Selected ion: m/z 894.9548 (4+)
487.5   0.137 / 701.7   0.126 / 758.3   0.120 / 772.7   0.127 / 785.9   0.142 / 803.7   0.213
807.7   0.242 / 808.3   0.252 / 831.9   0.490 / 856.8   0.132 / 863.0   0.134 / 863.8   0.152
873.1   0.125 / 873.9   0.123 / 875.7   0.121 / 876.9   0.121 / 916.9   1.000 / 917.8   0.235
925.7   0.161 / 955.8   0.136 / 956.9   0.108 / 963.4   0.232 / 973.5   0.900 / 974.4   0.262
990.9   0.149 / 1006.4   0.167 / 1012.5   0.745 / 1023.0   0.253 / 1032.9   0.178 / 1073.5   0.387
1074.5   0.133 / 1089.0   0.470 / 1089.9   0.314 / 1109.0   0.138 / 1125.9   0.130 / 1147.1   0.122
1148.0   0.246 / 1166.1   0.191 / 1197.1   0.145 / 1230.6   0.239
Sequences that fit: unassigned

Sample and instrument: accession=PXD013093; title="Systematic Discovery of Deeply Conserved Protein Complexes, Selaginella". Sample from Selaginella moellendorffii. Conditions of this sample: run type: fraction series; material: green tissue; extract: native protein extract, size exclusion chromatography; fraction: SEC fraction 23. Proteins were subjected to digestion with trypsin. These spectra were measured on Orbitrap Fusion Lumos. The fragment scans are low resolution (about ±0.5 m/z).